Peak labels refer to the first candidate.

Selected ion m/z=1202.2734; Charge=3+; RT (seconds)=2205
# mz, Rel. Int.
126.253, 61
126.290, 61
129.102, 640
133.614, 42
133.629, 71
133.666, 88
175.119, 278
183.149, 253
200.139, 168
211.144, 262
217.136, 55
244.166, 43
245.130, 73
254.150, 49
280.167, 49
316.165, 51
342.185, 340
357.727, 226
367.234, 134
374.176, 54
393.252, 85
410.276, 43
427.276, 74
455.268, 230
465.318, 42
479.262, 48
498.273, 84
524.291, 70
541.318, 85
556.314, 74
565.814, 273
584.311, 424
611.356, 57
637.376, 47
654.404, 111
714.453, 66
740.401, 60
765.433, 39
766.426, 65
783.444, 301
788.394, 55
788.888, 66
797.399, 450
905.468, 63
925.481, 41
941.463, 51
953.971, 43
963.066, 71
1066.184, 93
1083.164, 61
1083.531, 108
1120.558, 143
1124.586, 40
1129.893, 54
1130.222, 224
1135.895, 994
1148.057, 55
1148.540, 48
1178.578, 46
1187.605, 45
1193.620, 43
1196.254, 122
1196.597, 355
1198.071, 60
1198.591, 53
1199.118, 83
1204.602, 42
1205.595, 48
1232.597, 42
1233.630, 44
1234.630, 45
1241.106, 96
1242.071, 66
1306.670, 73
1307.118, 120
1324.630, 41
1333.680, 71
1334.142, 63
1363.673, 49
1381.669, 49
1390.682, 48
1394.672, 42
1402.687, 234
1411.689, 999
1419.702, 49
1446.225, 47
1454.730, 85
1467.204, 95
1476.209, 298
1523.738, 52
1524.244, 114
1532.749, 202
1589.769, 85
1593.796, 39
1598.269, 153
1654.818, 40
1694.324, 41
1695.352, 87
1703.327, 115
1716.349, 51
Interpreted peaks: 175.12: y1+ | 244.17: y3++ | 714.45: y5+ | 357.73: y5++ | 565.81: y9++ | 1593.80: y13+ | 797.40: y13++ | 953.97: y16++ | 1083.53: y19++ | 1148.06: y20++ | 1241.11: y22++ | 1411.69: y25++ | 1476.21: y26++ | 1532.75: y27++ | 1598.27: y28++ | 1654.82: y29++ | 1703.33: y30++ | 1135.90: y30+++ | 200.14: b2+ | 410.28: b4+ | 541.32: b5+ | 654.40: b6+ | 783.44: b7+ | 788.39: y13-H2O++ | 788.89: y13-NH3++ | 1232.60: y22-NH3++ | 1402.69: y25-H2O++ | 1467.20: y26-H2O++ | 1523.74: y27-H2O++ | 1524.24: y27-NH3++ | 1589.77: y28-NH3++ | 1694.32: y30-H2O++ | 280.17: b3-NH3+ | 393.25: b4-NH3+ | 524.29: b5-NH3+ | 637.38: b6-NH3+ | 765.43: b7-H2O+ | 766.43: b7-NH3+ | 1196.25: precursor-H2O+++ | 1196.60: precursor-NH3+++ | 183.15: int PI-CO | 211.14: int PI | 217.14: int IM-CO | 245.13: int IM | 342.19: int PIM | 374.18: int MLE | 455.27: int PIML | 584.31: int PIMLE
Suggested sequence: AKPIMLEPIMSVEASTPTDYQGDIMGDLNRRR - 90%
PTMs: none
Share of listed intensity explained: 68%
Backbone bonds with an ion: 15 of 31
From protein: Elongation factor G (fusA, B2UMU2)
Protein positions: 619-650

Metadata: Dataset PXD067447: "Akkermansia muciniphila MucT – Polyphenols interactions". Taxon: Akkermansia muciniphila ATCC BAA-835. Cleavage enzyme: trypsin. Spectra from Orbitrap Exploris 480, fragmentation method HCD.